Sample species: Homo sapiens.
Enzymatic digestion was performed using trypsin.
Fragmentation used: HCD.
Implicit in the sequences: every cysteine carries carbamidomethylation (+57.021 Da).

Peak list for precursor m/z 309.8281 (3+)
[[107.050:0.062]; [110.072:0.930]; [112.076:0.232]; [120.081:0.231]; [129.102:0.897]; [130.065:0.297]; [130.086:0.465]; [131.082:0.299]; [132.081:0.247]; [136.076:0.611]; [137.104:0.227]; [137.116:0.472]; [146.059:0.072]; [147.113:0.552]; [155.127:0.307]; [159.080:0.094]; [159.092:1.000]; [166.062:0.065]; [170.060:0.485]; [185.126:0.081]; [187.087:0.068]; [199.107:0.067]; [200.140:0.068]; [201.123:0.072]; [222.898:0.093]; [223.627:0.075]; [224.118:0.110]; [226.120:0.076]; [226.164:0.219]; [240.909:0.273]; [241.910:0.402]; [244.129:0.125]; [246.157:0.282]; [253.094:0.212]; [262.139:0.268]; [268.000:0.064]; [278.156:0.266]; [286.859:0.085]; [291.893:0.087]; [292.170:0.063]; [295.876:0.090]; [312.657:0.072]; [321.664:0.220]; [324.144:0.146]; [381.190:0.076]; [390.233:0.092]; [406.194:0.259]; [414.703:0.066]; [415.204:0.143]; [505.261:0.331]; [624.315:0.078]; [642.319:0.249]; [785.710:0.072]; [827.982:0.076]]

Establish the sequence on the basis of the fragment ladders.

The precursor's neutral mass is 926.462 Da, given m/z 309.8281 and charge 3+.

Beginning at water plus a proton (19.018), read the y ions from the C-terminus:
y1 147.113: +128.095 = K
y2 262.139: +115.026 = D
y3 390.233: +128.094 = K
y4 505.261: +115.028 = D
y5 642.319: +137.058 = H
Subtract the last y ion from the whole peptide (MH+): 285.15 = a gap that could be E + R, or V + W

So far the sequence reads (285.15 Da)HDKDK, with masses in place of the unread parts.

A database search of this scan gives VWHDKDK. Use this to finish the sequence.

Gap 285.15 -> VW (285.148)
Its calculated mass is 926.461 Da, and the precursor gives 926.462.

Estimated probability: 0.99
Ions assigned: 110.072 [imm H]; 129.102 [y1-18]; 130.086 [y1-17]; 147.113 [y1]; 159.092 [imm W]; 244.129 [y2-18]; 262.139 [y2]; 312.657 [y5-18(2+)]; 321.664 [y5(2+)]; 381.190 [internal-HDK]; 390.233 [y3]; 406.194 [y6-17(2+)]; 414.703 [y6(2+)]; 505.261 [y4]; 642.319 [y5]